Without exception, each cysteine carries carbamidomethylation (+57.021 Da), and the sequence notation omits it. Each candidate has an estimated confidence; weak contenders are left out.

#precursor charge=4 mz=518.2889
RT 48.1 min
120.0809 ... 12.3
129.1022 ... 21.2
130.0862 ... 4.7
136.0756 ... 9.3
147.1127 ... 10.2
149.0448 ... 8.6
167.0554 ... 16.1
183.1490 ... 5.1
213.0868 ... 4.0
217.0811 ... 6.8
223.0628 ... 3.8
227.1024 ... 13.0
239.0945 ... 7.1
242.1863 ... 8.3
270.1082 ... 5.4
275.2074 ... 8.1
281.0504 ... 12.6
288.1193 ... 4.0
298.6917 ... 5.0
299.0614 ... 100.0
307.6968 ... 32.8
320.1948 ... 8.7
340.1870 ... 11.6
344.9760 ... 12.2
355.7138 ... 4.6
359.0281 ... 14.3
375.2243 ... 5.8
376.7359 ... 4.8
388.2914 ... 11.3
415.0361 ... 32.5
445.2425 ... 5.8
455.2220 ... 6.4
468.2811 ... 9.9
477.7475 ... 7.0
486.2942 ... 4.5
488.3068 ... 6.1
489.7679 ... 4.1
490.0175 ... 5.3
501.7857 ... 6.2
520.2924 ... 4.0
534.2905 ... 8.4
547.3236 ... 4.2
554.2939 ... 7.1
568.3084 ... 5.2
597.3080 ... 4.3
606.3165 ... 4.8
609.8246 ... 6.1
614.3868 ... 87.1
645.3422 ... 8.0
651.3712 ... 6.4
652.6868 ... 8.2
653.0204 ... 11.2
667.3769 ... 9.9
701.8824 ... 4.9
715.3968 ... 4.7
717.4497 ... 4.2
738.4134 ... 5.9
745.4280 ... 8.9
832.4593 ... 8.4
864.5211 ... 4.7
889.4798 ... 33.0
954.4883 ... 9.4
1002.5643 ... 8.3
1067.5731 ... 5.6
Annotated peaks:
147.1127 → y1 +K
275.2074 → y2 +K
388.2914 → y3 +L
614.3868 → y5 +PE
307.6968 → y5^2
745.4280 → y6 +M
832.4593 → y7 +S
889.4798 → y8 +G
445.2425 → y8^2
1002.5643 → y9 +L
501.7857 → y9^2
609.8246 → y11^2 +SE
645.3422 → y12^2 +A
701.8824 → y13^2 +I
652.6868 → y18^3
489.7679 → y18^4
568.3084 → b5
667.3769 → b6 +V
1067.5731 → b10
534.2905 → b10^2
129.1022 → y1-H2O
130.0862 → y1-NH3
298.6917 → y5-H2O^2
183.1490 → a2
270.1082 → int. ASE-H2O
288.1193 → int. ASE
340.1870 → int. PEL
455.2220 → int. PDNK
468.2811 → int. PELK
554.2939 → int. PDNKV
490.0175 → y18^4+i
653.0204 → y18^3+i
Suggested sequence: LPDNKVIASELGSMPELKK with an M+1 precursor (90%)
Chemical formula: C91H157N23O29S; Calculated monoisotopic mass: 2068.1238 Da; Share of listed intensity explained: 52%; Protein match: Leucine--tRNA ligase, cytoplasmic (LARS1, Q9P2J5); Position in protein: 966-984; Species: Homo sapiens; Observed mass: 2069.126 Da (M+1 peak); Order taken from the database: P2-K5, S9-E10, P15-E16

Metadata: The sample was taken from Homo sapiens. Cleavage enzyme: trypsin. Frag. method: HCD.